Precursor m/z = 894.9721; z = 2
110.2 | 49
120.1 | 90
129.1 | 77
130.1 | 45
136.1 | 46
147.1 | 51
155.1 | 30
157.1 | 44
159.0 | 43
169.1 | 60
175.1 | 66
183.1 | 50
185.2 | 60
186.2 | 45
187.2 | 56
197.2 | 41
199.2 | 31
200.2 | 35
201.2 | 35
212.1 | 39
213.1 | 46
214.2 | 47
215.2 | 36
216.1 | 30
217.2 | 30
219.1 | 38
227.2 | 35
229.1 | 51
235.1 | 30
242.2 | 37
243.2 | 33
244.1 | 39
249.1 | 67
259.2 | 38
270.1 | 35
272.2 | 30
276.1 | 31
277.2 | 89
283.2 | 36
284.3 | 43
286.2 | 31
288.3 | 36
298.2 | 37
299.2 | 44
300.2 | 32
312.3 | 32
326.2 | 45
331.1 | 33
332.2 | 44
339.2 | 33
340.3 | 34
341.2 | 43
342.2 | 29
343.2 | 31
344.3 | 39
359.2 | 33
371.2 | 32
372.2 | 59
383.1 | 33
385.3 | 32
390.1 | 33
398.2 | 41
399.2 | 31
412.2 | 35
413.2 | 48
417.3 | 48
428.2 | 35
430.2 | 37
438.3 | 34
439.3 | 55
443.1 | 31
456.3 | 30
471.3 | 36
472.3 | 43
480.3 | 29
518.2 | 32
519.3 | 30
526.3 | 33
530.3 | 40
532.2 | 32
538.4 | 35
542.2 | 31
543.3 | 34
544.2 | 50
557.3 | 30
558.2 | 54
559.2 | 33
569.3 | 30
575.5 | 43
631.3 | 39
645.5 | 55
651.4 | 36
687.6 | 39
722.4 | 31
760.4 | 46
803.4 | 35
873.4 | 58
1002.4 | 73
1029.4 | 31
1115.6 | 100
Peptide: EFIANVLEIDLDEIR
Assignment confidence: confident
Could also be: none
Chemical formula: C80H129N19O27; Monoisotopic mass: 1787.9305 Da; Precursor mass error: -0.5 ppm; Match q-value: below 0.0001; Source protein: DUF4376 domain-containing protein (SPN3US_0161, G5DEQ4); Measured neutral mass: 1787.930 Da
Marked peaks: 175.1 = y1 | 288.3 = y2 | 417.3 = y3 | 645.5 = y5 | 760.4 = y6 | 873.4 = y7 | 1002.4 = y8 | 1115.6 = y9 | 277.2 = b2 | 390.1 = b3 | 157.1 = y1-H2O | 259.2 = b2-H2O | 372.2 = b3-H2O | 557.3 = b5-H2O | 249.1 = a2 | 120.1 = Imm-F

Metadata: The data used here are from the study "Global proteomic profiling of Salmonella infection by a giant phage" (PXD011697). Organism: Salmonella phage SPN3US. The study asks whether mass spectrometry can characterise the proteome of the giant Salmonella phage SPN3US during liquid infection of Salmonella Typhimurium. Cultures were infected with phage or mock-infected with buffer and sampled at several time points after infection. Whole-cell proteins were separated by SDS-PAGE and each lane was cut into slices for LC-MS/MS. Protein digestion was performed with trypsin. Acquired on Orbitrap Fusion Lumos. Expect fragment mass errors of up to 0.5 m/z.